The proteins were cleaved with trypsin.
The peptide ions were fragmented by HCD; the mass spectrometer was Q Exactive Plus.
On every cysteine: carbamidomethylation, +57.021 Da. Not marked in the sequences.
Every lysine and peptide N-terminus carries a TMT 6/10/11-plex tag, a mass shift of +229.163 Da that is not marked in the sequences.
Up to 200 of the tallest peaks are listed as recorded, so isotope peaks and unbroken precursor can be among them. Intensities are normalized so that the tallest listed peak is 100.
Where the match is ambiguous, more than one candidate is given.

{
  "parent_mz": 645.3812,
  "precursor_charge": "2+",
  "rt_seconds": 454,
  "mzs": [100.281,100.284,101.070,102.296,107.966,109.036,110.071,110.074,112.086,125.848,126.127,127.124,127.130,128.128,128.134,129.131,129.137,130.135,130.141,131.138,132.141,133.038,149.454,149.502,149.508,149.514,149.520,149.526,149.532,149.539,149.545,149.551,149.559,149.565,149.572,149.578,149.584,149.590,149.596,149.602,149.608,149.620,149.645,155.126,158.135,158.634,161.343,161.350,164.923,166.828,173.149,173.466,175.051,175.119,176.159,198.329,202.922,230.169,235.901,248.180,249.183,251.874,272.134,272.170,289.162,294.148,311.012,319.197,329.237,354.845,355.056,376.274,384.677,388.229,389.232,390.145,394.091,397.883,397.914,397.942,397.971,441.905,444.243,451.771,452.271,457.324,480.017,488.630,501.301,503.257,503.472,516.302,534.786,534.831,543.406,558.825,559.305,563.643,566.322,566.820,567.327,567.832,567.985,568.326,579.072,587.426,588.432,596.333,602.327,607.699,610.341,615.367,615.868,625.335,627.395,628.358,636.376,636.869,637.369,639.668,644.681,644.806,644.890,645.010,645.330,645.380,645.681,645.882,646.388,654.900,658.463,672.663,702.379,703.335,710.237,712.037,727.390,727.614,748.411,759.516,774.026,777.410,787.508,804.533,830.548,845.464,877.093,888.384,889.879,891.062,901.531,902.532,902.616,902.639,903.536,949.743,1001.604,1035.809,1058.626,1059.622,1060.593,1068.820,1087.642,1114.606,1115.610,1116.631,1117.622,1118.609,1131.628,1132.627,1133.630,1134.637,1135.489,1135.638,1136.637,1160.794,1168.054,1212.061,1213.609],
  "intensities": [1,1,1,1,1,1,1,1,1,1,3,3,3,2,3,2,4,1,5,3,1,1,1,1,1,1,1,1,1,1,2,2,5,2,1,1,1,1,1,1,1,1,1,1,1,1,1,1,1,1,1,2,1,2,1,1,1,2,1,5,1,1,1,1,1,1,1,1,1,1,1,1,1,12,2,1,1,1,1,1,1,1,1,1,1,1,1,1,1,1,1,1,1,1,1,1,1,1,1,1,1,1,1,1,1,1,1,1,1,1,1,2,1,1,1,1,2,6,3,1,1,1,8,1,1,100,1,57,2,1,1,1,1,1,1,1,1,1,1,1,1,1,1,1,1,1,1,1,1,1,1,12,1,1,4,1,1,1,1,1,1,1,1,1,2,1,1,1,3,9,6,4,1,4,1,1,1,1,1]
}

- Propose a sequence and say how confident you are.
  KAEDVGGR
Assignment confidence: 0.99

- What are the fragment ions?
  175.12 y1 +R; 289.16 y3 +GG; 388.23 y4 +V; 503.26 y5 +D; 703.34 y7 +AE; 587.43 b1 +K; 658.46 b2 +A; 787.51 b3 +E; 902.53 b4 +D; 451.77 b4^2; 1001.60 b5 +V; 501.30 b5^2; 1058.63 b6 +G; 272.13 y3-NH3; 759.52 a3; 636.38 p-H2O^2; 636.87 p-NH3^2; 645.38 p^2; 112.09 immonium R-NH3; 230.17 intact tag; 126.13 reporter; 127.12 reporter; 127.13 reporter; 128.13 reporter; 128.13 reporter; 129.13 reporter; 129.14 reporter; 130.14 reporter; 130.14 reporter; 131.14 reporter; 132.14 reporter 13C; 389.23 y4 13C; 452.27 b4^2 13C; 588.43 b1 13C; 637.37 p-NH3^2 13C; 645.88 p^2 13C; 646.39 p^2 13C2; 903.54 b4 13C; 1059.62 b6 13C

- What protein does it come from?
  Uncharacterized protein (CTHT_0005950, G0RYA0, Chaetomium thermophilum), residues 153 to 160.

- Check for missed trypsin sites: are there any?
  The chain stayed uncut after K1, which makes 1.